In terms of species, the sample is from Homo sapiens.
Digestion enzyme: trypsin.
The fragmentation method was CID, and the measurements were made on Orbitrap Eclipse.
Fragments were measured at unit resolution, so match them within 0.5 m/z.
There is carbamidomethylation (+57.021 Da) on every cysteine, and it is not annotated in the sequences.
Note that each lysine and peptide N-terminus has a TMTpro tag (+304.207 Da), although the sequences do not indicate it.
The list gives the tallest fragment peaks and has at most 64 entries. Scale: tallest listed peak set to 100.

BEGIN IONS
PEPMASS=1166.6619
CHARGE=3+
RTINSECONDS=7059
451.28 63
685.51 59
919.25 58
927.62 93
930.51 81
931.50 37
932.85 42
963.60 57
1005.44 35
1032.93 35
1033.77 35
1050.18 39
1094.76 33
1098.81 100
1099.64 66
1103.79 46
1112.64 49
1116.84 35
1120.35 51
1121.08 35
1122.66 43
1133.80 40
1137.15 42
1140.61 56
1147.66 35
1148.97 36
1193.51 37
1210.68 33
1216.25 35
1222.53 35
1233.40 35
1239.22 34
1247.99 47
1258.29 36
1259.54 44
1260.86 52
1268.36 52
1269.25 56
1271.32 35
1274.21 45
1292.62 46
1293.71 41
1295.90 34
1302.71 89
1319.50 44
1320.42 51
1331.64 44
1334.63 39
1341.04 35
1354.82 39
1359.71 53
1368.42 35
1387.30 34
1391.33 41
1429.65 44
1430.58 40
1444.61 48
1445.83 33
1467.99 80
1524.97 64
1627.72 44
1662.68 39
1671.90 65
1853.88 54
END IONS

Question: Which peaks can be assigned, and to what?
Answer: 451.28: y1 +K, 963.60: y6, 1193.51: y8 +DD, 1292.62: y9 +V, 1429.65: y10 +H, 1853.88: y14, 685.51: y16^3 +SL, 1112.64: y18^2 +LG, 1334.63: y22^2, 930.51: b6, 1444.61: b11, 1103.79: b18^2, 1210.68: b20^2 +VD, 1268.36: b21^2 +D, 1368.42: b23^2 +SL, 1467.99: b25^2 +QA, 927.62: y14^2 or y23^3, 931.50: b6 13C, 1293.71: y9 13C, 1430.58: y10 13C

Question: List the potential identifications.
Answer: EVANLVQDTLGSLPTILHVDDSLQAIK (confident)

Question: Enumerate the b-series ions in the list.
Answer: b6, b11, b18, b20, b21, b23 and b25.

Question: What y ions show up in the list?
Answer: y1, y6, y8, y9, y10, y14, y16, y18 and y22.

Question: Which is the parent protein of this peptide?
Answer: Dedicator of cytokinesis protein 4 (DOCK4, Q8N1I0), residues 782 to 808.

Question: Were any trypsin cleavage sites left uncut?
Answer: No.